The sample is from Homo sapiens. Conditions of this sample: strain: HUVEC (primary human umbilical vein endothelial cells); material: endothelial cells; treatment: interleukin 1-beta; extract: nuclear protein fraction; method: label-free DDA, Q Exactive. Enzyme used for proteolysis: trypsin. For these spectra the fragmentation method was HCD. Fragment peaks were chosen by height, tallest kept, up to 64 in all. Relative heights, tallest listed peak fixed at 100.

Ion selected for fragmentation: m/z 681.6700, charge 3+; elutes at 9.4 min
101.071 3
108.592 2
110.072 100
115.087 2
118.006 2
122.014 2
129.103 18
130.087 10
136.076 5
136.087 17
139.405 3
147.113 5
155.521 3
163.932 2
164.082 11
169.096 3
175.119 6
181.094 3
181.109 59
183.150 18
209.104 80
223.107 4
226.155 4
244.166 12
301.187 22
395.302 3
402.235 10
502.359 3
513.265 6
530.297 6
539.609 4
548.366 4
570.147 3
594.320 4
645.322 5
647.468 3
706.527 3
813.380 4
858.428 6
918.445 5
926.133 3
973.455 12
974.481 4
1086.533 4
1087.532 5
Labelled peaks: 147.11: y1 +K; 244.17: y2 +P; 301.19: y3 +G; 402.24: y4 +T; 530.30: y5 +Q; 645.32: y6 +D; 858.43: y8 +NV; 973.46: y9 +D; 1086.53: y10 +L; 209.10: b2 +HA; 129.10: y1-H2O; 130.09: y1-NH3; 226.16: y2-H2O; 513.27: y5-NH3; 181.11: a2; 169.10: internal AP; 101.07: immonium Q; 110.07: immonium H; 1087.53: y10 13C
ID: HAPIN[Deamidated]SAQHLDNVDQTGPK 0.35; alternatively HAPINSAQHLDNVDQTGPK at M+1 0.35; alternatively HAPINSAQ[Deamidated]HLDNVDQTGPK 0.25
From protein: Ribosomal RNA-processing protein 8 (RRP8, O43159)